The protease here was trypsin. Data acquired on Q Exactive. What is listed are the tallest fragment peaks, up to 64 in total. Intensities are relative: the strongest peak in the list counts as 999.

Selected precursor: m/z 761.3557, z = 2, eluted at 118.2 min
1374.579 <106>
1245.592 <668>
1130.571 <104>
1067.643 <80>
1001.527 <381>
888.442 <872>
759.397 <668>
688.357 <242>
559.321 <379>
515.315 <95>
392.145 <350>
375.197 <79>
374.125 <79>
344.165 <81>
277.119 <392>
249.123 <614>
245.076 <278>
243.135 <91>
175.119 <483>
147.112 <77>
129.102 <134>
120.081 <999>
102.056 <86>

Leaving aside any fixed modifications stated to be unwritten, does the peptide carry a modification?
None to report.

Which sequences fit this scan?
FEDELEAEALAER
Posterior probability: 99%

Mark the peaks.
  102.06 imm E
  120.08 imm F
  175.12 y1
  243.14 int. EL
  245.08 int. ED
  249.12 a2
  277.12 b2
  375.20 y3
  392.15 b3
  559.32 y5
  688.36 y6
  759.40 y7
  888.44 y8
  1001.53 y9
  1130.57 y10
  1245.59 y11